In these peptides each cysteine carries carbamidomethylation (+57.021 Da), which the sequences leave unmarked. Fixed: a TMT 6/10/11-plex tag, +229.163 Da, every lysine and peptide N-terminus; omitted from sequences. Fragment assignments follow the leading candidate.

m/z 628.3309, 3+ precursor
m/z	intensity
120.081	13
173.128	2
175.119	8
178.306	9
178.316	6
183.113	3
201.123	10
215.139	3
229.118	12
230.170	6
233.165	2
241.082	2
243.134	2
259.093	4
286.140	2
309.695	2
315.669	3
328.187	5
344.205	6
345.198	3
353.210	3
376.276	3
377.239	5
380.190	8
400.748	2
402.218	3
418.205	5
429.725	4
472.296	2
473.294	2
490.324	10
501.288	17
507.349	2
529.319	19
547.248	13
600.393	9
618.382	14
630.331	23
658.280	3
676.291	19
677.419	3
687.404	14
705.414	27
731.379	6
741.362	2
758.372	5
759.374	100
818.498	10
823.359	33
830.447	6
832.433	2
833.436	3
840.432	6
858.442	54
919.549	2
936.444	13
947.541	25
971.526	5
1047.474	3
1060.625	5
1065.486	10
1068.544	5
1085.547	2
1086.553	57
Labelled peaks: 175.119 = y1 +R | 418.205 = y3 +NE | 547.248 = y4 +E | 676.291 = y5 +E | 823.359 = y6 +F | 936.444 = y7 +L | 1065.486 = y8 +E | 377.239 = b1 +F | 490.324 = b2 +L | 618.382 = b3 +Q | 705.414 = b4 +S | 818.498 = b5 +L | 947.541 = b6 +E | 1060.625 = b7 +L | 658.280 = y5-H2O | 1047.474 = y8-H2O | 687.404 = b4-H2O | 677.419 = a4 | 919.549 = a6 | 120.081 = immonium F | 230.170 = cleaved tag
Rank 1: FLQSLELFEENER
Assignment confidence: 99%
Not ruled out: -
PTMs: only the fixed ones; Calculated monoisotopic mass: 1881.9675 Da; Error: +1.8 ppm; Share of listed intensity explained: 36%; Cleavages seen: 11 of 12; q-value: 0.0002; Observed mass: 1881.971 Da

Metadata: The sample material stems from Arabidopsis thaliana. Recorded for this sample: strain: Col-4; material: seedlings; genotype: wild type; medium: half-strength Murashige and Skoog, 1% sucrose, agar; fraction: 5. The peptides come from proteins digested with trypsin. The mass spectrometer used was Orbitrap Fusion Lumos, with HCD as the fragmentation method.